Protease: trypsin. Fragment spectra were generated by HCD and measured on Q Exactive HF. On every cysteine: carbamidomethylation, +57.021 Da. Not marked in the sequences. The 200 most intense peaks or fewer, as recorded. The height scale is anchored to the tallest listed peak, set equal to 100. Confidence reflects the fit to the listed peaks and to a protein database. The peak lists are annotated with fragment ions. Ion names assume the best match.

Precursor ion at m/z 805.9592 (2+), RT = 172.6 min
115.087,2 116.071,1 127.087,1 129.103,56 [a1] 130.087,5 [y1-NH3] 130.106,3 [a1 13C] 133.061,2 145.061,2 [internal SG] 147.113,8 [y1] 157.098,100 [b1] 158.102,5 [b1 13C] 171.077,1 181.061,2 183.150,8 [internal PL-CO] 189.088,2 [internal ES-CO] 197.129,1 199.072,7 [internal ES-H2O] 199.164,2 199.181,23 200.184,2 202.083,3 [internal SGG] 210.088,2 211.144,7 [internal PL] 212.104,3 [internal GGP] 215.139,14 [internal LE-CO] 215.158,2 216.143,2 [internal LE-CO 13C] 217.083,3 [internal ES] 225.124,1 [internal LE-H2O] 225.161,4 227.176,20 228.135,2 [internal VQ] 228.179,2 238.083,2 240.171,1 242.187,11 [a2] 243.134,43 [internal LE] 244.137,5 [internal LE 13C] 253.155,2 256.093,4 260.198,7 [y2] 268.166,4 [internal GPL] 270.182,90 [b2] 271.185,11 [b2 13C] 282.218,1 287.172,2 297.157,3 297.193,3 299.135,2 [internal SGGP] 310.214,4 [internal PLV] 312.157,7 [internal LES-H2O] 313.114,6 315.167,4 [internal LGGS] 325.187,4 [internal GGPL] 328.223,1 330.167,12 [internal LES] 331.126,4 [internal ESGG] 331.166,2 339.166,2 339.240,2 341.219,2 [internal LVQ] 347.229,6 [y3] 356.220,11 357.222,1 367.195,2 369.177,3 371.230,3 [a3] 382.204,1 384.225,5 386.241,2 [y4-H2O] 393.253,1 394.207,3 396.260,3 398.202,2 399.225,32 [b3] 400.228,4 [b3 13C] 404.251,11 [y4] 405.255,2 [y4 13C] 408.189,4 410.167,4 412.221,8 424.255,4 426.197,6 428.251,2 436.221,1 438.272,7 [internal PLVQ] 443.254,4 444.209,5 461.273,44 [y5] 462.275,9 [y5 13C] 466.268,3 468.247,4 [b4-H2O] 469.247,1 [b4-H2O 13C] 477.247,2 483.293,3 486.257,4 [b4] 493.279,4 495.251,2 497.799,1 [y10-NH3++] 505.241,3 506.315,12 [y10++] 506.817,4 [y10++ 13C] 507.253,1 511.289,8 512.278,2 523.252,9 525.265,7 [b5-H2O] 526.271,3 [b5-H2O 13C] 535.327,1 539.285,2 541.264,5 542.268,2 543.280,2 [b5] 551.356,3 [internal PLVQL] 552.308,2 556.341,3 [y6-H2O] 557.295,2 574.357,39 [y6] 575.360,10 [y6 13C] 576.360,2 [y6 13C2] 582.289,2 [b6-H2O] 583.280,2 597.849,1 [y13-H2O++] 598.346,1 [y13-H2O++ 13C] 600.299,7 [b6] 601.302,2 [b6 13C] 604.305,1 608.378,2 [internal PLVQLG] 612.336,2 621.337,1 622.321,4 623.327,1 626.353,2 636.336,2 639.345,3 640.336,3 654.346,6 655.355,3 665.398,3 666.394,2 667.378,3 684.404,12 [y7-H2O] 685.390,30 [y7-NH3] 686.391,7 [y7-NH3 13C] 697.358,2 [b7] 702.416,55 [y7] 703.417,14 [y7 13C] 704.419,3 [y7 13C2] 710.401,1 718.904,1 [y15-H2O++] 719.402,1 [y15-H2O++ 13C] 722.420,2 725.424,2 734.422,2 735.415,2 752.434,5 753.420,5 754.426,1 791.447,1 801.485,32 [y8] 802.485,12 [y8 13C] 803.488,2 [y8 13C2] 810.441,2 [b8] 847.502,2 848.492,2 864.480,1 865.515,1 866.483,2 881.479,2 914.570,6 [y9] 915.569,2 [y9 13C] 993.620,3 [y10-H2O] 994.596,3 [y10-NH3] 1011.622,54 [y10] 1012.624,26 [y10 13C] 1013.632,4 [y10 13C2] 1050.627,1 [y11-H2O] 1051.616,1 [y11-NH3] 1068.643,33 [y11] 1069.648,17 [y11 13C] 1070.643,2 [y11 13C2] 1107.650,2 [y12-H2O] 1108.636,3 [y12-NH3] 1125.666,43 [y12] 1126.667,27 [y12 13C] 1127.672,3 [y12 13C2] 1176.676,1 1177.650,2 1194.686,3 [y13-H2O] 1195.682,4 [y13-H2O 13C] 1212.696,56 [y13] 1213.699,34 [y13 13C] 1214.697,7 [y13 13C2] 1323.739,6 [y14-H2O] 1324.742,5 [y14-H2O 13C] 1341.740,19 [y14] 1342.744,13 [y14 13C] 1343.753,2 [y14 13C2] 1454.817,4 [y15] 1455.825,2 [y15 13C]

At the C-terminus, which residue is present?
Lysine, K.

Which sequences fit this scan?
1. (+43.01)-LLESGGPLVQLGGSLK - good, 90%

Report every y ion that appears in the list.
y1, y2, y3, y4, y5, y6, y7, y8, y9, y10, y11, y12, y13, y14 and y15.

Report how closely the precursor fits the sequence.
theoretical_mz=805.9592; error=0.0 ppm.

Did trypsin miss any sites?
Missed sites: 0.